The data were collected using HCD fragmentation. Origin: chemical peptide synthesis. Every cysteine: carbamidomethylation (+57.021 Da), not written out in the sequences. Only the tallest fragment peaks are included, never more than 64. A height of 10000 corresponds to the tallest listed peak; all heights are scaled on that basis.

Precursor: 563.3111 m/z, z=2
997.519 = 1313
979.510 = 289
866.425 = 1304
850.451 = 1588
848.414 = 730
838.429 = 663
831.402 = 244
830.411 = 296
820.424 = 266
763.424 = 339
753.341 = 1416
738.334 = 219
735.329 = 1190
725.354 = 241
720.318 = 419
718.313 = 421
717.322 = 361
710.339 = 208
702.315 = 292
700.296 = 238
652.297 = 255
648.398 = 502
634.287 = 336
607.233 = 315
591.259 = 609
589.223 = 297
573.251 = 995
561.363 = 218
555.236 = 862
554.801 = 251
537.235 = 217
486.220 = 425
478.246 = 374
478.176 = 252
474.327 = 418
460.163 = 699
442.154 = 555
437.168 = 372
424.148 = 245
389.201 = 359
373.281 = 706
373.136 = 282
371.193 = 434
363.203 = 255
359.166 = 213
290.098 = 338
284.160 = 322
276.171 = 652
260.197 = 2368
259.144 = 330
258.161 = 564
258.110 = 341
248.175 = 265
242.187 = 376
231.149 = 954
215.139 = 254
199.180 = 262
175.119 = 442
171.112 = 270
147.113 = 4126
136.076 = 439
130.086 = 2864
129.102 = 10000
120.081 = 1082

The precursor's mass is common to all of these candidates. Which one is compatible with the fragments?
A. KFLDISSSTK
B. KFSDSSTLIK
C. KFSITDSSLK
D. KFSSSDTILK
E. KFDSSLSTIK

Option B, KFSDSSTLIK.

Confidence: 99%
Identified fragments: Imm-F = 120.081, y1-18 = 129.102, y1-17 = 130.086, y1 = 147.113, internal TL = 215.139, y2-18 = 242.187, a2 = 248.175, b2-18 = 258.161, b2-17 = 259.144, y2 = 260.197, b2 = 276.171, internal SDS = 290.098, b3 = 363.203, y3 = 373.281, internal SSTL = 389.201, internal FSDS = 437.168, y4 = 474.327, p-17^2+ = 554.801, y5 = 561.363, b6-18 = 634.287, y6 = 648.398, b6 = 652.297, b7-18 = 735.329, b7 = 753.341, y7 = 763.424, a8 = 838.429, b8-18 = 848.414, y8 = 850.451, b8 = 866.425, b9 = 979.510, y9 = 997.519